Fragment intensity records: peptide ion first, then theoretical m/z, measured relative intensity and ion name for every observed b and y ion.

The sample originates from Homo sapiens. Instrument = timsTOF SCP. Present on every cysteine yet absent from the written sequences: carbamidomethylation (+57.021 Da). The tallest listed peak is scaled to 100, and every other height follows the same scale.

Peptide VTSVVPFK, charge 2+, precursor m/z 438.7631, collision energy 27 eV
- [391.234, 100] [y3]
- [490.302, 94] [y4]
- [589.371, 51] [y5]
- [676.403, 31] [y6]
- [777.451, 55] [y7]

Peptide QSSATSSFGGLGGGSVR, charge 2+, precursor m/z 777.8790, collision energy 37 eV
- [274.187, 15] [y2]
- [303.130, 68] [b3]
- [361.219, 35] [y3]
- [374.167, 43] [b4]
- [418.241, 22] [y4]
- [475.215, 79] [b5]
- [475.262, 67] [y5]
- [532.284, 100] [y6]
- [562.247, 28] [b6]
- [645.368, 20] [y7]
- [649.279, 15] [b7]
- [702.389, 35] [y8]
- [759.411, 96] [y9]
- [796.347, 19] [b8]
- [853.369, 16] [b9]
- [906.479, 51] [y10]
- [910.390, 23] [b10]
- [993.511, 41] [y11]
- [1023.474, 21] [b11]
- [1080.496, 10] [b12]
- [1080.543, 67] [y12]
- [1137.517, 15] [b13]
- [1181.591, 21] [y13]
- [1252.628, 17] [y14]
- [1339.660, 13] [y15]
- [1380.639, 2] [b16]

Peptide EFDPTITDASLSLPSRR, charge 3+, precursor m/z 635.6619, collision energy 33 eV
- [277.118, 16] [b2]
- [331.220, 12] [y2]
- [392.145, 14] [b3]
- [458.272, 19] [y8 2+]
- [489.198, 6] [b4]
- [493.791, 48] [y9 2+]
- [515.305, 17] [y4]
- [551.304, 26] [y10 2+]
- [590.246, 4] [b5]
- [601.828, 56] [y11 2+]
- [628.389, 13] [y5]
- [658.370, 73] [y12 2+]
- [708.894, 50] [y13 2+]
- [715.421, 15] [y6]
- [757.420, 100] [y14 2+]
- [804.377, 15] [b7]
- [814.934, 51] [y15 2+]
- [828.505, 17] [y7]
- [888.468, 5] [y16 2+]
- [915.537, 12] [y8]
- [986.574, 12] [y9]
- [1101.601, 9] [y10]

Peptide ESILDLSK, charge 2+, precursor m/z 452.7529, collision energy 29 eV
- [234.145, 19] [y2]
- [347.229, 31] [y3]
- [462.256, 33] [y4]
- [575.340, 100] [y5]
- [688.424, 20] [y6]
- [775.456, 14] [y7]

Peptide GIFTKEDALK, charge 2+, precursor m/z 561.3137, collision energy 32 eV
- [318.181, 55] [b3]
- [419.229, 74] [b4]
- [575.304, 18] [y5]
- [703.398, 31] [y6]
- [791.393, 65] [b7]
- [804.446, 100] [y7]
- [862.430, 61] [b8]
- [951.515, 70] [y8]
- [975.515, 57] [b9]

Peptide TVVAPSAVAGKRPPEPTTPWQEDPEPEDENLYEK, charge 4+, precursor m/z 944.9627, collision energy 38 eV
- [300.192, 93] [b3]
- [371.229, 37] [b4]
- [439.219, 20] [y3]
- [552.303, 43] [y4]
- [568.759, 99] [y9 2+]
- [633.280, 63] [y10 2+]
- [666.346, 93] [y5]
- [681.807, 83] [y11 2+]
- [725.419, 31] [b8]
- [739.320, 100] [y12 2+]
- [795.388, 61] [y6]
- [803.841, 86] [y13 2+]
- [853.478, 45] [b10]
- [910.415, 52] [y7]
- [1039.458, 17] [y8]
- [1136.511, 24] [y9]
- [1208.119, 66] [b23 2+]
- [1321.167, 72] [b25 2+]

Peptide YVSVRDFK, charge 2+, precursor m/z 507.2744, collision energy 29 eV
- [263.139, 24] [b2]
- [294.181, 36] [y2]
- [350.171, 16] [b3]
- [409.208, 8] [y3]
- [449.239, 10] [b4]
- [565.309, 18] [y4]
- [605.341, 7] [b5]
- [664.378, 9] [y5]
- [720.367, 30] [b6]
- [751.410, 100] [y6]
- [850.478, 25] [y7]
- [867.436, 7] [b7]